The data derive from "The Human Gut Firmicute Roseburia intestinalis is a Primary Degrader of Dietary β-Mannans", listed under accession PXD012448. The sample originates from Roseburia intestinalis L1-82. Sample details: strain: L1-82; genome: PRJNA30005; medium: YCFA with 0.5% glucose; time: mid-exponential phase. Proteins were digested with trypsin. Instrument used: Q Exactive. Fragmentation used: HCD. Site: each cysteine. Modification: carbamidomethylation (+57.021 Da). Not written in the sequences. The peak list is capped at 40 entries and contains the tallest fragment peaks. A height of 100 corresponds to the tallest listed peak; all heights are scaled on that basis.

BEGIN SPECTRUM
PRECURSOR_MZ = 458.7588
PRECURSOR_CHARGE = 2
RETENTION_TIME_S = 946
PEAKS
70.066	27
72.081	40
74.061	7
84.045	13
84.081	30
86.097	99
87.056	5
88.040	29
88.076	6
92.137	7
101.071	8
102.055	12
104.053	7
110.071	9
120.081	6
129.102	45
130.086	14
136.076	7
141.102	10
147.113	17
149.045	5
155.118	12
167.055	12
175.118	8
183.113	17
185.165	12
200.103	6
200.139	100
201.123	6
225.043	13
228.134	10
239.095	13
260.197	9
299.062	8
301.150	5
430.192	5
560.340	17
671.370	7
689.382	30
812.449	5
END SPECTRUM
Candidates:
#1 NIETAQLK [0.98]
Formula: C39H69N11O14
Theoretical neutral mass: 915.5025 Da
Precursor mass error: +0.5 ppm
Share of listed intensity explained: 63%
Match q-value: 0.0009
Protein: Large ribosomal subunit protein bL19 (rplS, C7GEV1)
Species: Roseburia intestinalis
Residues whose order the peaks leave open: N1-I2, T4-Q6
Interpreted peaks: 200.14 a2, 86.10 imm(L/I), 129.10 y1-H2O, 84.08 imm(K-NH3), 689.38 y6, 147.11 y1, 560.34 y5, 130.09 y1-NH3, 84.05 imm(E-H2O), 102.06 imm(E), 228.13 b2, 260.20 y2, 101.07 imm(Q), 671.37 y6-H2O, 74.06 imm(T), 200.10 internal-AQ, 301.15 internal-TAQ, 87.06 a1, 430.19 internal-ETAQ